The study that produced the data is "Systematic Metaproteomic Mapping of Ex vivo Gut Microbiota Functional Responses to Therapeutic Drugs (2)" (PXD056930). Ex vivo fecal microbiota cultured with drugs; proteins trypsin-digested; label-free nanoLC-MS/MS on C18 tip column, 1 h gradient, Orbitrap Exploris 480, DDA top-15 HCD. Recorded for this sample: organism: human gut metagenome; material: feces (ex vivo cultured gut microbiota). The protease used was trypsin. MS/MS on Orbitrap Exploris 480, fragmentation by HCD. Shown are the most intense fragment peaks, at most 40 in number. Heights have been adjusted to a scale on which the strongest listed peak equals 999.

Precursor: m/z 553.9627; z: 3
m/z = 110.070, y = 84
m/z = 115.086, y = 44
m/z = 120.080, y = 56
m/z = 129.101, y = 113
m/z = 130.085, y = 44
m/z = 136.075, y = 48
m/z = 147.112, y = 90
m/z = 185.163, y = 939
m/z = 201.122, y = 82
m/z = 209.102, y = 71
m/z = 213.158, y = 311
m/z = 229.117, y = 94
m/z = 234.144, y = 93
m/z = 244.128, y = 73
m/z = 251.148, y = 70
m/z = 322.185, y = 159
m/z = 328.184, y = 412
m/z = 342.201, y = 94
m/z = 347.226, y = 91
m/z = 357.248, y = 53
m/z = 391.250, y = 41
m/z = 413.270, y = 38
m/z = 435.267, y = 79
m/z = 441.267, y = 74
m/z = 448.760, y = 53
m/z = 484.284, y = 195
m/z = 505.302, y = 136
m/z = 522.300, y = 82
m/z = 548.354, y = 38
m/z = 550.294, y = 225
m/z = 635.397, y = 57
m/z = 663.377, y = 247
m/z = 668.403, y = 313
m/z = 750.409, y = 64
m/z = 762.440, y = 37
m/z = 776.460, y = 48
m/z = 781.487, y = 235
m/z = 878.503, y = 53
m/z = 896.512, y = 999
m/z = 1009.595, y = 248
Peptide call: AAIDKAVENLM[Oxidation]AAAQK
How sure: 60%
Assignments:
m/z = 110.070, y = 84, annotation = ?
m/z = 115.086, y = 44, annotation = a2+
m/z = 120.080, y = 56, annotation = ?
m/z = 129.101, y = 113, annotation = y1-H2O+
m/z = 130.085, y = 44, annotation = y1-NH3+
m/z = 136.075, y = 48, annotation = ?
m/z = 147.112, y = 90, annotation = y1+
m/z = 185.163, y = 939, annotation = ?
m/z = 201.122, y = 82, annotation = ?
m/z = 209.102, y = 71, annotation = ?
m/z = 213.158, y = 311, annotation = ?
m/z = 229.117, y = 94, annotation = ?
m/z = 234.144, y = 93, annotation = ?
m/z = 244.128, y = 73, annotation = ?
m/z = 251.148, y = 70, annotation = ?
m/z = 322.185, y = 159, annotation = ?
m/z = 328.184, y = 412, annotation = ?
m/z = 342.201, y = 94, annotation = ?
m/z = 347.226, y = 91, annotation = ?
m/z = 357.248, y = 53, annotation = ?
m/z = 391.250, y = 41, annotation = ?
m/z = 413.270, y = 38, annotation = ?
m/z = 435.267, y = 79, annotation = ?
m/z = 441.267, y = 74, annotation = ?
m/z = 448.760, y = 53, annotation = ?
m/z = 484.284, y = 195, annotation = ?
m/z = 505.302, y = 136, annotation = ?
m/z = 522.300, y = 82, annotation = ?
m/z = 548.354, y = 38, annotation = ?
m/z = 550.294, y = 225, annotation = ?
m/z = 635.397, y = 57, annotation = ?
m/z = 663.377, y = 247, annotation = ?
m/z = 668.403, y = 313, annotation = ?
m/z = 750.409, y = 64, annotation = y14-H2O++
m/z = 762.440, y = 37, annotation = ?
m/z = 776.460, y = 48, annotation = ?
m/z = 781.487, y = 235, annotation = ?
m/z = 878.503, y = 53, annotation = ?
m/z = 896.512, y = 999, annotation = ?
m/z = 1009.595, y = 248, annotation = ?